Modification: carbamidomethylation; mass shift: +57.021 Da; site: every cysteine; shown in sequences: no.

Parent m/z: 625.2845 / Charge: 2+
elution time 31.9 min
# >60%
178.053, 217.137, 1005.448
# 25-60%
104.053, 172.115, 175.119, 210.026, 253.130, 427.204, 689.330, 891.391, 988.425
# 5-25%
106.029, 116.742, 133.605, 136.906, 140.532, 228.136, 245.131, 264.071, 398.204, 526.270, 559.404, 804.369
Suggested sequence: MLNSDYVHDR (99%)
Modified residues: none
Molecular formula: C52H80N16O18S
Precursor error: -1.0 ppm
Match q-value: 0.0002
Neutral mass: 1248.554 Da
Order not shown by the fragments: M1-L2, H8-D9
Identified fragments: 104.05 = imm(M), 175.12 = y1, 217.14 = a2, 228.14 = internal LN, 245.13 = b2, 427.20 = y3, 526.27 = y4, 689.33 = y5, 804.37 = y6, 891.39 = y7, 988.43 = y8-NH3, 1005.45 = y8

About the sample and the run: The peptides result from digestion with trypsin. Peptides were fragmented with HCD and the spectra were recorded on Q Exactive.